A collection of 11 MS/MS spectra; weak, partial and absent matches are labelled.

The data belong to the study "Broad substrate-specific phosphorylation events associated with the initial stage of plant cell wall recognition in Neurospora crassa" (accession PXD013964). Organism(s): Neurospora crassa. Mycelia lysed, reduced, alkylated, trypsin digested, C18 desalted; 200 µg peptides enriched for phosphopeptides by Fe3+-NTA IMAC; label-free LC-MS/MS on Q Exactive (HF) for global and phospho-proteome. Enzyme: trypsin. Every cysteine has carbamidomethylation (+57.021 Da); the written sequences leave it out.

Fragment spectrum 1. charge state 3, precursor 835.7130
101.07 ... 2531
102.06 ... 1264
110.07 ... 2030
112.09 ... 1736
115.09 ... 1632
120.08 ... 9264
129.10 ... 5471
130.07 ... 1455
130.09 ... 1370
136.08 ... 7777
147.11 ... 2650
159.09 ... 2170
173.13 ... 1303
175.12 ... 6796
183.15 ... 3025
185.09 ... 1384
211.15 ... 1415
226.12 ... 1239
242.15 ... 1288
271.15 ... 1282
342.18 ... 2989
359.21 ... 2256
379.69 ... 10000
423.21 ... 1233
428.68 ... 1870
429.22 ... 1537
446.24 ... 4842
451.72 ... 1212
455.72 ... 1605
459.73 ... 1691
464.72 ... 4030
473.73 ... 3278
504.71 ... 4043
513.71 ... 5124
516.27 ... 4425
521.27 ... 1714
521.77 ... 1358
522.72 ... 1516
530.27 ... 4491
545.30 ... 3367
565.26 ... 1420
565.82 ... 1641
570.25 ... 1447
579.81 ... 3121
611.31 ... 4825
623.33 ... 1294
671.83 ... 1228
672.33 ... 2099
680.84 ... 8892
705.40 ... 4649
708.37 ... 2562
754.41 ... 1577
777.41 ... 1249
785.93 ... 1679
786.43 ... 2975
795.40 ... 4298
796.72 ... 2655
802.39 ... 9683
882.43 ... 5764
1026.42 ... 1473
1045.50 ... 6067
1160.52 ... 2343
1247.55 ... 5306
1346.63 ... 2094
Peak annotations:
* 379.69 = b_6-98(2+)
* 802.39 = prec-98(3+)
* 120.08 = imm. F
* 680.84 = b_12-98(2+)
* 136.08 = imm. Y
* 175.12 = y_1
* 1045.50 = y_9
* 882.43 = y_8
* 1247.55 = y_11
* 513.71 = b_8-18(2+)
* 446.24 = y_4
* 530.27 = b_9-98(2+)
* 795.40 = y_7
* 545.30 = y_5
* 473.73 = b_8-98(2+)
* 579.81 = b_10-98(2+)
* 342.18 = y_3-17
* 708.37 = y_6
* 1160.52 = y_10
* 359.21 = y_3
* 1346.63 = y_12
* 428.68 = b_6(2+)
* 112.09 = imm. R-17
* 429.22 = y_4-17
* 522.72 = b_8(2+)
* 1026.42 = b_8-18
* 570.25 = b_9-18(2+)
* 185.09 = internal SP
* 623.33 = b_11-98(2+)
* 271.15 = b_2
* 423.21 = b_7-98(2+)
Best hit: RNS[+79.9663]RFDSTIVSDYSSYVSPSR via the M+2 peak (confidence 0.99)
Mods: phosphorylation on S3; Molecular formula: C103H160N31O40P; Theoretical neutral mass: 2502.1176 Da

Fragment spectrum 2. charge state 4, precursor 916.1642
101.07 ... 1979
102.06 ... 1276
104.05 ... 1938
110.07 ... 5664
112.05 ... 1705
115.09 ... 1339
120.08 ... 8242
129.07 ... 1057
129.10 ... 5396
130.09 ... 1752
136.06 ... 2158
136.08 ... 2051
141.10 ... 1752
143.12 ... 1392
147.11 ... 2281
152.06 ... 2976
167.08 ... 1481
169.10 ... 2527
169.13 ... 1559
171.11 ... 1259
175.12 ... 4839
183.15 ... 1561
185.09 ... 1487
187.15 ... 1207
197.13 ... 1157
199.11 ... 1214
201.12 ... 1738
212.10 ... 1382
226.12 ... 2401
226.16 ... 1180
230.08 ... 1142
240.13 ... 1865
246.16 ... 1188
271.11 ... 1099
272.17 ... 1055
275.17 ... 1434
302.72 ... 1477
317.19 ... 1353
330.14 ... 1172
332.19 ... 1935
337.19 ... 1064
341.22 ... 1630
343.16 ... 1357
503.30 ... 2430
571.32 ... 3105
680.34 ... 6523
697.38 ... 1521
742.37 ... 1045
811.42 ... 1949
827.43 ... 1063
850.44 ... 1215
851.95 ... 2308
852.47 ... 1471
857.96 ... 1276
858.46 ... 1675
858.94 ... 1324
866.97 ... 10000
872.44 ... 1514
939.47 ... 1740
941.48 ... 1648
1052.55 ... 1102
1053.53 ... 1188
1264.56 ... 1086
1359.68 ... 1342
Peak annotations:
* 120.08 = imm. F
* 680.34 = y_7-17
* 110.07 = imm. H
* 175.12 = y_1
* 503.30 = y_5
* 136.08 = imm. Y
* 101.07 = imm. Q
* 811.42 = y_8
* 104.05 = imm. M
* 939.47 = y_9
* 697.38 = y_7
* 872.44 = y_16(2+)
* 343.16 = b_3
* 317.19 = y_3
* 246.16 = y_2
* 330.14 = internal GNAS
* 230.08 = b_2
* 1052.55 = y_10
* 742.37 = y_14(2+)
Best hit: NDLMSHSTFS[+79.9663]SGIMGNASPYTTNN[+0.9840]LQNGHSVAAR via the M+1 peak (confidence 0.20); NDLMSHSTFS[+79.9663]SGIMGNASPYTTN[+0.9840]NLQNGHSVAAR via the M+1 peak (confidence 0.20); NDLMSHSTFSSGIMGNAS[+79.9663]PYTTNNLQNGHSVAAR via the M+2 peak (confidence 0.15); NDLMSHS[+79.9663]TFSSGIMGNASPYTTNNLQNGHSVAAR via the M+2 peak (confidence 0.05)

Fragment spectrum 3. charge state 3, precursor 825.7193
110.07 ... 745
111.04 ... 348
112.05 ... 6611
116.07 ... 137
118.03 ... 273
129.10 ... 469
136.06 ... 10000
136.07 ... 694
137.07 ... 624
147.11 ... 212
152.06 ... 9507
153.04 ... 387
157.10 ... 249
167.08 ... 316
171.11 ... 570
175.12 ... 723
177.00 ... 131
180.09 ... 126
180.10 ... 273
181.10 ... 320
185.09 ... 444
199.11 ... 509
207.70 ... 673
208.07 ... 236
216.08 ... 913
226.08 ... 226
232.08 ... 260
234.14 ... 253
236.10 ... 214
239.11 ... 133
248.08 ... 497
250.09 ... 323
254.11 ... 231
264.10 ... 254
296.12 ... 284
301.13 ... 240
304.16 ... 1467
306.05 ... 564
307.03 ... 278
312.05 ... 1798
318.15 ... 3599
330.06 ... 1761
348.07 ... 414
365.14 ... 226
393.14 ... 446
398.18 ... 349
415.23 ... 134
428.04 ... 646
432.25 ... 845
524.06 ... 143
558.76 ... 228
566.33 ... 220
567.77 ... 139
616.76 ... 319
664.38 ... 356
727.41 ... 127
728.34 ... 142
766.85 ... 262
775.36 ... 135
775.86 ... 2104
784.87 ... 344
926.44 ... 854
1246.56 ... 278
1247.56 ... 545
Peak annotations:
* 432.25 = y_4
* 110.07 = imm. H
* 129.10 = y_1-18
* 616.76 = y_12(2+)
* 234.14 = y_2
* 566.33 = b_5
* 147.11 = y_1
* 567.77 = y_12-98(2+)
Best hit: LITHTSTSTTPTPSSSSSST[+79.9663]PTSK via the M+2 peak (confidence 0.20); LITHTSTSTTPTPSSSSSS[+79.9663]TPTSK via the M+2 peak (confidence 0.10); LITHTSTSTTPTPSSSSS[+79.9663]STPTSK via the M+2 peak (confidence 0.10); LITHTSTSTTPTPSSSS[+79.9663]SSTPTSK via the M+2 peak (confidence 0.05)
The peaks do not settle the modification site.

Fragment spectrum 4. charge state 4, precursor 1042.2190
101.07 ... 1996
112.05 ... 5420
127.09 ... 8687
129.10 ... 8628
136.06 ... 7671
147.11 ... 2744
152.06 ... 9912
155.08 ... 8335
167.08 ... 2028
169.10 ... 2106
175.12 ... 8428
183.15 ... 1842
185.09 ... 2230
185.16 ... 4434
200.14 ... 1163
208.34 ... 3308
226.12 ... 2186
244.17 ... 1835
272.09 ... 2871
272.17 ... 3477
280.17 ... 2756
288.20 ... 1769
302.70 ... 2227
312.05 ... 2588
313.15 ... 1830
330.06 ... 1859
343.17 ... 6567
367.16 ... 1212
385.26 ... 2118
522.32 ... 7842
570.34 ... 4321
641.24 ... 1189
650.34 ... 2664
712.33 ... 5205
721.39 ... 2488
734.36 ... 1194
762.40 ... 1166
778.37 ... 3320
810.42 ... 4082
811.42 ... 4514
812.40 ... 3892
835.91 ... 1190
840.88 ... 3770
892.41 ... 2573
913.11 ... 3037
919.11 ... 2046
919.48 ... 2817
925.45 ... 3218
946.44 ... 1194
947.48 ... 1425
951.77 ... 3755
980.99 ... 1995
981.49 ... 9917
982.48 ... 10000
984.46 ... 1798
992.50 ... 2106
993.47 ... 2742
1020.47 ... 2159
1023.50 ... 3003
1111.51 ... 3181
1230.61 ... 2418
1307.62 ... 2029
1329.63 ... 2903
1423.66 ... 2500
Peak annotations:
* 982.48 = y_9
* 175.12 = y_1
* 522.32 = y_4
* 712.33 = y_13(2+)
* 811.42 = y_7 M+1
* 810.42 = y_7
* 925.45 = y_8
* 1111.51 = y_10
* 1423.66 = y_13
* 101.07 = imm. Q
* 313.15 = internal PSQ
* 288.20 = y_2
* 200.14 = b_2
Best hit: AKQGTES[+79.9663]PALATSST[+79.9663]PDKPASLAAGNEPSQEGDSSNPHIR via the M+2 peak (confidence 0.15); AKQGT[+79.9663]ES[+79.9663]PALATSSTPDKPASLAAGNEPSQEGDSSNPHIR via the M+2 peak (confidence 0.10); AKQGTES[+79.9663]PALATSSTPDKPAS[+79.9663]LAAGNEPSQEGDSSNPHIR via the M+2 peak (confidence 0.05); AKQGTES[+79.9663]PALATSS[+79.9663]TPDKPASLAAGNEPSQEGDSSNPHIR via the M+2 peak (confidence 0.05)
The peaks do not settle the modification site.

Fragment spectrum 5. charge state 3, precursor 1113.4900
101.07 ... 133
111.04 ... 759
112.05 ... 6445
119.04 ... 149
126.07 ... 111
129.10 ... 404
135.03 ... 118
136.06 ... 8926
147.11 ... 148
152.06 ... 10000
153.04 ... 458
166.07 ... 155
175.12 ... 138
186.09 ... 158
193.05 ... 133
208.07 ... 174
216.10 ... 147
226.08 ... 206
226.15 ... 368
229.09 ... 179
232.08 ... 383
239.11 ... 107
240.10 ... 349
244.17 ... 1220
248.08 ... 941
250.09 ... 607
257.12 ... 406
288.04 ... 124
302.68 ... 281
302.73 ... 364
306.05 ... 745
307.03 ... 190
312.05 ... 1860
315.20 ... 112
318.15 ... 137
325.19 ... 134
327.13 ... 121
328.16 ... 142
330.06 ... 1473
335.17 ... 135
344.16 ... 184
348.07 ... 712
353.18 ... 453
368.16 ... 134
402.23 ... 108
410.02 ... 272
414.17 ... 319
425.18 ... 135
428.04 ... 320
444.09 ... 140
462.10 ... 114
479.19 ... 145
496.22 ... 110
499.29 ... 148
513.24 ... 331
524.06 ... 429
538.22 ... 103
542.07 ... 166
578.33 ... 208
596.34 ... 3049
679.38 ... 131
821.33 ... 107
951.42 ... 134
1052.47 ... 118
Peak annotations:
* 596.34 = y_6
* 244.17 = y_2
* 129.10 = y_1-18
* 226.15 = y_2-18
* 513.24 = b_5
* 414.17 = b_4
* 578.33 = y_6-18
* 186.09 = b_2
* 499.29 = y_5
* 147.11 = y_1
* 951.42 = y_9
* 101.07 = imm. Q
* 679.38 = y_7-98
* 1052.47 = y_10
* 315.20 = y_3
* 496.22 = b_5-17
* 402.23 = y_4
Best hit: ANNNVNNNAGNNSATQSQQQQSTSST[+79.9663]PPSAPK via the M+2 peak (confidence 0.75); ANNNVNNNAGNNSATQSQQQQSTSS[+79.9663]TPPSAPK via the M+2 peak (confidence 0.10); ANNNVNNNAGNNSATQSQQQQSTS[+79.9663]STPPSAPK via the M+2 peak (confidence 0.05)
The peaks do not settle the modification site.

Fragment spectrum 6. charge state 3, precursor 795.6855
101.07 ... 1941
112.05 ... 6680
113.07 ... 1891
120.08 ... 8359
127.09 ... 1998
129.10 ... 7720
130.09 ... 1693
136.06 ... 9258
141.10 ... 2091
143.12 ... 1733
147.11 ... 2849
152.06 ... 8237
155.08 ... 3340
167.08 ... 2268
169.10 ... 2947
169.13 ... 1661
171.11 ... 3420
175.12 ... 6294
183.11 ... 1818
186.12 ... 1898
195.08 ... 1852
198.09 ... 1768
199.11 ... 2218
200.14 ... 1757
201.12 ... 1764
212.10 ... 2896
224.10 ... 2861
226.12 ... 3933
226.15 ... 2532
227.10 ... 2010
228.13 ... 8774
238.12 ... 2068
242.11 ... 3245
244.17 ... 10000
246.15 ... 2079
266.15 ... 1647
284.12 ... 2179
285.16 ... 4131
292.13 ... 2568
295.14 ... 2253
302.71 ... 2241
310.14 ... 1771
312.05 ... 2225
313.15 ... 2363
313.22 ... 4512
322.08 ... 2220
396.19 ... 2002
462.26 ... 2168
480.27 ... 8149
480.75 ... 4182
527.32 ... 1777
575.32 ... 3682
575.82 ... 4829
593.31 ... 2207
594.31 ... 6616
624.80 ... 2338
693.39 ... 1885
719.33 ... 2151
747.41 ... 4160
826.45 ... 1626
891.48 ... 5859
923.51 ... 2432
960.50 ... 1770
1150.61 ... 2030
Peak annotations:
* 120.08 = imm. F
* 480.27 = y_4
* 594.31 = y_5
* 175.12 = y_1
* 891.48 = y_8
* 480.75 = y_9-98(2+)
* 285.16 = internal IGN
* 226.12 = internal GPA
* 242.11 = b_3-98
* 313.15 = b_4-98
* 322.08 = b_3-18
* 593.31 = y_12-98(2+)
* 462.26 = y_4-18
* 719.33 = b_8-98
* 246.15 = y_2
* 693.39 = y_6
* 960.50 = y_9-98
Best hit: S[+79.9663]ATATSFAIGNGPAS[+79.9663]PTVNPHAR via the M+1 peak (confidence 0.60); SAT[+79.9663]ATSFAIGNGPAS[+79.9663]PTVNPHAR via the M+1 peak (confidence 0.20); SATATS[+79.9663]FAIGNGPAS[+79.9663]PTVNPHAR via the M+1 peak (confidence 0.10); SATAT[+79.9663]SFAIGNGPAS[+79.9663]PTVNPHAR via the M+1 peak (confidence 0.10)
The peaks do not settle the modification site.

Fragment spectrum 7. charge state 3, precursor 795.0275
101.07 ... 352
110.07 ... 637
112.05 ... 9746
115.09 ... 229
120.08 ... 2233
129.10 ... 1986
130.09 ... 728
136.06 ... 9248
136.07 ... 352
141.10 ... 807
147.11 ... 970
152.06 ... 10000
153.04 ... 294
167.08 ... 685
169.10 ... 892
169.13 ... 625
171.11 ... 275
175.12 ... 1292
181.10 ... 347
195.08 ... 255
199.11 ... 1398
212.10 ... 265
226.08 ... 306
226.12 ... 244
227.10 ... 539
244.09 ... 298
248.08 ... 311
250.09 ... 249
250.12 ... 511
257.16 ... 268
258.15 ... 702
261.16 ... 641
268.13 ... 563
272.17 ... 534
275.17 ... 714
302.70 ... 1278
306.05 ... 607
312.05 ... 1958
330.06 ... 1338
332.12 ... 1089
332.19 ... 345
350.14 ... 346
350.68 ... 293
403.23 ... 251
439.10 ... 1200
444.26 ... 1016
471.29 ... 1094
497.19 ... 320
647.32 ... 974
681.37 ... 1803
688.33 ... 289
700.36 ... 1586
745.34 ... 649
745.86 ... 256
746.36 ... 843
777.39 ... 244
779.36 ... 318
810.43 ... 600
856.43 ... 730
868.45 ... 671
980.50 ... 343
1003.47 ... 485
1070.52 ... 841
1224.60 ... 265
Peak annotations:
* 129.10 = y_1-18
* 700.36 = y_8
* 147.11 = y_1
* 130.09 = y_1-17
* 868.45 = y_10
* 261.16 = y_3
* 810.43 = b_8
* 332.19 = y_4
* 980.50 = b_10-98
* 350.68 = y_8(2+)
* 403.23 = y_5
Best hit: KAETPSPVST[+79.9663]PAST[+79.9663]PAPEAAAGGK via the M+1 peak (confidence 0.30); KAETPSPVSTPAS[+79.9663]T[+79.9663]PAPEAAAGGK via the M+1 peak (confidence 0.15); KAETPSPVS[+79.9663]TPAST[+79.9663]PAPEAAAGGK via the M+1 peak (confidence 0.10); KAETPSPVST[+79.9663]PAS[+79.9663]TPAPEAAAGGK via the M+1 peak (confidence 0.10)
The peaks do not settle the modification site.

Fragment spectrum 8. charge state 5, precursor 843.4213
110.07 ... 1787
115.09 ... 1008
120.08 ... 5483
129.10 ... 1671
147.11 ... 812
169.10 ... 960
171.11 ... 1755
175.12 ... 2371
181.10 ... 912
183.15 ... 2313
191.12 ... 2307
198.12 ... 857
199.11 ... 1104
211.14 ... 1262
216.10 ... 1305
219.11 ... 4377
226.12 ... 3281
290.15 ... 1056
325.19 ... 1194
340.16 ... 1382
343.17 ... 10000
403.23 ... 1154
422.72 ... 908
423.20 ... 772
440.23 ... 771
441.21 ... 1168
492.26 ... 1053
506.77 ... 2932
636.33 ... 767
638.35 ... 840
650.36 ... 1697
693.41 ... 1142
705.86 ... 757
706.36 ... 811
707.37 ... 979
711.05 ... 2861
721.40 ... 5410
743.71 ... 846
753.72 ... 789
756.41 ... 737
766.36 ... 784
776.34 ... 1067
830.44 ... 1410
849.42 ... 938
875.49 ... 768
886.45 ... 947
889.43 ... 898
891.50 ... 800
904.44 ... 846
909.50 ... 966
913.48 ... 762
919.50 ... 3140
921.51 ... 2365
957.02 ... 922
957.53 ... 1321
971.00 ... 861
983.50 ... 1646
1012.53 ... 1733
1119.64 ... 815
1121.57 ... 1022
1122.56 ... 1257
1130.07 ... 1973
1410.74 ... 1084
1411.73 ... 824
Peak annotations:
* 343.17 = b_3
* 721.40 = b_7
* 919.50 = b_9
* 175.12 = y_1
* 1130.07 = y_21-98(2+)
* 110.07 = imm. H
* 650.36 = b_6
* 340.16 = internal PQN
* 441.21 = internal TPQN
* 403.23 = y_3
* 693.41 = a_7
* 776.34 = y_6
* 290.15 = y_2
* 904.44 = y_7
* 706.36 = y_13-98(2+) M+1
* 891.50 = a_9
* 423.20 = b_4-17
* 440.23 = b_4
* 705.86 = y_13-98(2+)
Best hit: RADPPIAPTPQNTPLNTAPISSHAQQPGVAS[+79.9663]IKEEDLDR via the M+1 peak (confidence 0.75)

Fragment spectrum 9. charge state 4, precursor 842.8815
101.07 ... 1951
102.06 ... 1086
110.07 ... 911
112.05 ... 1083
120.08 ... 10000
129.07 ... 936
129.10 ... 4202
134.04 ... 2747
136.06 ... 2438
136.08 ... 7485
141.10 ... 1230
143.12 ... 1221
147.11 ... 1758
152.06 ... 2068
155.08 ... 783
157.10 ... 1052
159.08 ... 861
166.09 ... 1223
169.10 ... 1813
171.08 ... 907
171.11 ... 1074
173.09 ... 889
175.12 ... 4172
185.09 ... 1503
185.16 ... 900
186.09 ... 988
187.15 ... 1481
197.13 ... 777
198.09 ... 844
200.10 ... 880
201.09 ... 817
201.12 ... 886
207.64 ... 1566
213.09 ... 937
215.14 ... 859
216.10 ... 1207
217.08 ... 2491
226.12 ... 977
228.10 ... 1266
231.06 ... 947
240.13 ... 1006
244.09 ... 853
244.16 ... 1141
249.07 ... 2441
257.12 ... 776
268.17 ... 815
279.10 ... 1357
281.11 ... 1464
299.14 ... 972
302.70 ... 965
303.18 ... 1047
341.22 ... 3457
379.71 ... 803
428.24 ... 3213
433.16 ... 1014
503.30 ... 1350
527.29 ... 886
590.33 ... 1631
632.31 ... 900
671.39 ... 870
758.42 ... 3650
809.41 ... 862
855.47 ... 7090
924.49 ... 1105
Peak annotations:
* 120.08 = imm. F
* 855.47 = y_8
* 175.12 = y_1
* 758.42 = y_7
* 341.22 = internal ILGG
* 428.24 = y_8(2+)
* 217.08 = b_2
* 101.07 = imm. Q
* 590.33 = y_5
* 503.30 = y_4
* 216.10 = internal GSA
* 924.49 = y_9-98
* 303.18 = y_2
* 433.16 = b_4
* 186.09 = internal GGA
* 198.09 = internal GSA-18
* 379.71 = y_7(2+)
* 257.12 = internal GAQ
Best hit: TDTDPFGPDDSLTGSAILGGAQDNS[+79.9663]PPASSLQR via the M+1 peak (confidence 0.65); TDTDPFGPDDS[+79.9663]LTGSAILGGAQDNSPPASSLQR via the M+1 peak (confidence 0.10); TDTDPFGPDDSLTGS[+79.9663]AILGGAQDNSPPASSLQR via the M+1 peak (confidence 0.05); TDTDPFGPDDSLT[+79.9663]GSAILGGAQDNSPPASSLQR via the M+1 peak (confidence 0.05)
The peaks do not settle the modification site.

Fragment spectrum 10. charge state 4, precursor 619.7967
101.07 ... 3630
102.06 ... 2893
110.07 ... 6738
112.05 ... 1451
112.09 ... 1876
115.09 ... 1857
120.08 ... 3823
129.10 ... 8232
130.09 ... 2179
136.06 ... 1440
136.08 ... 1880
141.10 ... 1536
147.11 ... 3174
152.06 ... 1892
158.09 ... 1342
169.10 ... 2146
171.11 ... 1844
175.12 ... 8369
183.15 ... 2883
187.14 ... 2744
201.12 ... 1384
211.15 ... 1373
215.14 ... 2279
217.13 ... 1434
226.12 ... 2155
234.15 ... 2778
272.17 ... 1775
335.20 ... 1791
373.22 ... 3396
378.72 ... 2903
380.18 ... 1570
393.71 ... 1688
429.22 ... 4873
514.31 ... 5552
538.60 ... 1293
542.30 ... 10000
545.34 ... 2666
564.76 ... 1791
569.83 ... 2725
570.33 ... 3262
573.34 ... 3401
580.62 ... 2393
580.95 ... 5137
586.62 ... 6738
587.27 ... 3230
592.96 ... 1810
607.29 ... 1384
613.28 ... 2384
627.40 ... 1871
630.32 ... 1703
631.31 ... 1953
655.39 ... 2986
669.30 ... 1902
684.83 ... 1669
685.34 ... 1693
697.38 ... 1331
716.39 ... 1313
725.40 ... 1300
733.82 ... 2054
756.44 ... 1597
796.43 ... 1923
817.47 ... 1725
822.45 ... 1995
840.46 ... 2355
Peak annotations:
* 542.30 = b_5
* 175.12 = y_1
* 110.07 = imm. H
* 514.31 = a_5
* 429.22 = b_4
* 101.07 = imm. Q
* 573.34 = y_5
* 655.39 = b_6
* 378.72 = b_7(2+)
* 102.06 = imm. E
* 840.46 = y_8-98
* 112.09 = imm. R-17
* 627.40 = a_6
* 756.44 = b_7
* 158.09 = b_3(2+)
Best hit: RSANLITPQDSSHEPTS[+79.9663]PTSLR via the M+2 peak (confidence 0.40); RSANLITPQDSSHEPT[+79.9663]SPTSLR via the M+2 peak (confidence 0.10)
The peaks do not settle the modification site.

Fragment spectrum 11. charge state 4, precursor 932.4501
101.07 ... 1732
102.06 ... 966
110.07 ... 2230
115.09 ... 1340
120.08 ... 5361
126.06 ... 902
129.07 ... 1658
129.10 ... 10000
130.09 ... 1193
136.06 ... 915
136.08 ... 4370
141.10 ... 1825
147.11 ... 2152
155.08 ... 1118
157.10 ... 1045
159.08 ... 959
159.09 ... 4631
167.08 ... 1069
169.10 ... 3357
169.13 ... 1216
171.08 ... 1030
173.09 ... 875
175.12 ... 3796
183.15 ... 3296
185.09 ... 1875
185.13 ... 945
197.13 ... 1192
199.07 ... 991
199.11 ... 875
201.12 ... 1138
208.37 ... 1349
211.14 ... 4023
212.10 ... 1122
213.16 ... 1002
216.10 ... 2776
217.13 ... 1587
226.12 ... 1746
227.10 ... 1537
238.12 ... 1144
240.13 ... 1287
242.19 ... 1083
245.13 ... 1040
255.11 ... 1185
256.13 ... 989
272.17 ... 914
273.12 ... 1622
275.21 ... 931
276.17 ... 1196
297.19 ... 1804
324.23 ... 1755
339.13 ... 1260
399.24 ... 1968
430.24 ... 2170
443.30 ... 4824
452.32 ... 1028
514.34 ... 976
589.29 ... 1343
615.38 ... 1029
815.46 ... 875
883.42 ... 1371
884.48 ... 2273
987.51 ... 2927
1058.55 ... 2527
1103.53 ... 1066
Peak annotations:
* 129.10 = y_1-18
* 443.30 = y_4
* 136.08 = imm. Y
* 987.51 = y_10
* 216.10 = b_2
* 1058.55 = y_11
* 147.11 = y_1
* 297.19 = internal PAK
* 324.23 = internal LPL
* 273.12 = b_3
* 240.13 = internal APA
* 130.09 = y_1-17
* 255.11 = b_3-18
* 615.38 = y_6
* 452.32 = internal PLLK
* 199.07 = b_2-17
* 514.34 = y_5
* 102.06 = imm. E
* 275.21 = y_2
* 815.46 = y_8
Best hit: TNGTATT[+79.9663]LPLLKPLVEYGSDDEDGVAGDEATAPAKK via the M+2 peak (confidence 0.30); TNGTAT[+79.9663]TLPLLKPLVEYGSDDEDGVAGDEATAPAKK via the M+2 peak (confidence 0.25); TNGTATTLPLLKPLVEY[+79.9663]GSDDEDGVAGDEATAPAKK via the M+2 peak (confidence 0.15); TNGT[+79.9663]ATTLPLLKPLVEYGSDDEDGVAGDEATAPAKK via the M+2 peak (confidence 0.10)
The peaks do not settle the modification site.